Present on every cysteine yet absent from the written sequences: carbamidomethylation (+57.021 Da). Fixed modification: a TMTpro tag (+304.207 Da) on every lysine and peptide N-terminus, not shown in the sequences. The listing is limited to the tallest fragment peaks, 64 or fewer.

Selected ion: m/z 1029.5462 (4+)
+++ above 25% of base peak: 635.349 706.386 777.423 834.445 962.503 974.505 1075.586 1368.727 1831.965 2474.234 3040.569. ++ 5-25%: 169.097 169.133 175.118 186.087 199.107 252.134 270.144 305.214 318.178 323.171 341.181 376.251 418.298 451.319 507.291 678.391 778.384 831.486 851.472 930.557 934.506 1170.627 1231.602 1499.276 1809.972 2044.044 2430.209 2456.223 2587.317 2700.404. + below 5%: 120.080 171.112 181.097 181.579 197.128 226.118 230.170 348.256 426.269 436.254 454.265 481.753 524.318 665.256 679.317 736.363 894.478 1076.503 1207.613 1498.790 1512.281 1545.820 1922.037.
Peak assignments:
ion	m/z
PA internal	169.097
PV-CO internal	169.133
GL internal	171.112
y1	175.118
PT-H2O internal	181.097
GQ internal	186.087
PV internal	197.128
PT internal	199.107
PAT-H2O internal	252.134
PAT internal	270.144
whole tag	305.214
PATA internal	341.181
a1	348.256
b1	376.251
PATAL internal	454.265
b2	507.291
b3	635.349
PTMTPD[+21.9819] internal	665.256
a4	678.391
y6	679.317
b4	706.386
b5	777.423
y7	778.384
b6	834.445
a7	934.506
b7	962.503
y9	974.505
b8	1075.586
y11	1170.627
y13	1368.727
y30-NH3++	1512.281
y18	1809.972
y20	2044.044
y24-H2O	2456.223
y24	2474.234
y25	2587.317
y26	2700.404
y30	3040.569
Candidate sequences:
* AMQAAGQIPATALLPTMTPDGLAVTPTPVPVVGSQMTR + a sodium ion in place of a proton (+21.982 Da) (site open) (prob. 0.90)

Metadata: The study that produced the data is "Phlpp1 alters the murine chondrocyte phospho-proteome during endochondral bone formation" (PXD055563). This sample is of Mus musculus origin. The proteins had been digested by trypsin. Acquired on Orbitrap Fusion Lumos.